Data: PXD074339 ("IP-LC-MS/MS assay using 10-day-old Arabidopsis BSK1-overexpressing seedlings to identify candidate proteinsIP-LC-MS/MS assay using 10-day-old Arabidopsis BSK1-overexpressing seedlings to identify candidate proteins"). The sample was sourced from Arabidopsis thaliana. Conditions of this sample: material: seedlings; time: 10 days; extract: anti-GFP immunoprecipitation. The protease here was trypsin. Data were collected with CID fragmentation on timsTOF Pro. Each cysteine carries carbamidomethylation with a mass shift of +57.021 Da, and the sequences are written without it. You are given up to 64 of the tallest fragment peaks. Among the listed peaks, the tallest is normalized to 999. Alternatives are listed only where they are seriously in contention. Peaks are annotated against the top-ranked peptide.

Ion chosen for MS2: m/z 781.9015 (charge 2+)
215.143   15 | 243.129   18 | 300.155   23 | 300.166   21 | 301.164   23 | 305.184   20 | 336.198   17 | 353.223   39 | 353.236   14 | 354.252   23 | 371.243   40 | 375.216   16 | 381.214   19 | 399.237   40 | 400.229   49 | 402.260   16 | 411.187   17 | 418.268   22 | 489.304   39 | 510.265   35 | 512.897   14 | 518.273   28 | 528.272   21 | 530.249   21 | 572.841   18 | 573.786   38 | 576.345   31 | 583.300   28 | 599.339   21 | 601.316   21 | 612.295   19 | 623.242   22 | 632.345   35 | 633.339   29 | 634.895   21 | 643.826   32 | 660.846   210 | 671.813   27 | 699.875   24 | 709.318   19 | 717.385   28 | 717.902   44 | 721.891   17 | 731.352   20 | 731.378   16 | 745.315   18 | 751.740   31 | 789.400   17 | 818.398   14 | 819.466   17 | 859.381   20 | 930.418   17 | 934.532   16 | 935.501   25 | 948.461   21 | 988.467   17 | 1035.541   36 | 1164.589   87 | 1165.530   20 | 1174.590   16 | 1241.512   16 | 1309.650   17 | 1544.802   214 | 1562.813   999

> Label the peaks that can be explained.
305.184 = y3, 418.268 = y4, 489.304 = y5, 576.345 = y6, 819.466 = y8, 1035.541 = y10, 518.273 = y10++, 1164.589 = y11, 660.846 = y13++, 717.385 = y14++, 300.155 = b3, 528.272 = b5, 859.381 = b8, 573.786 = y11-H2O++, 381.214 = b4-H2O, 510.265 = b5-H2O, 215.143 = a2, 1562.813 = p

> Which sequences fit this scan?
ELGVETDDKSALSAK - 99%

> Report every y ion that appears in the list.
y3, y4, y5, y6, y8, y10, y11, y13 and y14.

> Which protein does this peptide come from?
Lon protease homolog 1, mitochondrial (LON1, P93655), residues 345 to 359 (not unique: other genes encoding it, 4).

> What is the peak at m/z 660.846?
m/z 660.846 = y13++; the last 13 residues (GVETDDKSALSAK), charge 2+.

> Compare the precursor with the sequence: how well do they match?
The expected m/z is 781.8990, making the error +3.1 ppm.